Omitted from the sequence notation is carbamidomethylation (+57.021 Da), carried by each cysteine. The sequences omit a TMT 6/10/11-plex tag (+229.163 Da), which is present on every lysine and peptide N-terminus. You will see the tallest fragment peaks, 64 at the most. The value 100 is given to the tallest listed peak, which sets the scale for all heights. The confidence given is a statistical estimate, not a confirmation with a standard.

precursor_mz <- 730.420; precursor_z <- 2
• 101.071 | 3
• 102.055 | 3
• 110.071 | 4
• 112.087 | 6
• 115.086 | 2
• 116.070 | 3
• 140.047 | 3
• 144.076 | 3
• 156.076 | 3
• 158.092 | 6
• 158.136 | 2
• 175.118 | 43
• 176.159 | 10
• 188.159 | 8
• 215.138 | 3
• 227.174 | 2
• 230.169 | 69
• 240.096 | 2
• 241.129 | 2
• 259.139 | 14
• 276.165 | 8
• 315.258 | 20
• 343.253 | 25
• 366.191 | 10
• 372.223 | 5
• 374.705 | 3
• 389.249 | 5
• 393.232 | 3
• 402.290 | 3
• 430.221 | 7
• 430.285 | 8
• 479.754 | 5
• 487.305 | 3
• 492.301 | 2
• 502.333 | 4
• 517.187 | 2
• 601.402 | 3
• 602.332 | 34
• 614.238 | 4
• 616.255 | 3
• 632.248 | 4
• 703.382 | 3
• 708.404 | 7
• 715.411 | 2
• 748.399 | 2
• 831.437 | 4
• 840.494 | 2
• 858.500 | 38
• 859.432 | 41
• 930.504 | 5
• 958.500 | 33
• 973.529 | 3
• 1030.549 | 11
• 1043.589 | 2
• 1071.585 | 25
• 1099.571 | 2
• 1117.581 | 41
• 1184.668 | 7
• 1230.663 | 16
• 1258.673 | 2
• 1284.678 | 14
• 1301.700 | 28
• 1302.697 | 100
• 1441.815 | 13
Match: LSGDEQVLITR, 0.99
Modified residues: only the fixed ones
Formula: C60[13C]4H111N16[15N]O21
Fragment matches: 175.12 y1; 276.17 y2; 389.25 y3; 502.33 y4; 601.40 y5; 858.50 y7; 973.53 y8; 1030.55 y9; 1117.58 y10; 343.25 b1; 430.29 b2; 487.31 b3; 602.33 b4; 859.43 b6; 958.50 b7; 1071.59 b8; 1184.67 b9; 158.09 y1-NH3; 259.14 y2-NH3; 372.22 y3-NH3; 840.49 y7-H2O; 1099.57 y10-H2O; 315.26 a1; 402.29 a2; 831.44 a6; 930.50 a7; 1043.59 a8; 215.14 int. IT; 227.17 int. LI; 101.07 imm(Q); 102.06 imm(E); 112.09 imm(R-NH3); 230.17 intact tag

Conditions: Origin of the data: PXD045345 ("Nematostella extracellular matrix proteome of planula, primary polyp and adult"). The sample derives from Nematostella vectensis. The sample: material: decellularized mesoglea (extracellular matrix). The peptides come from proteins digested with trypsin. Tandem mass spectra were obtained on Q Exactive.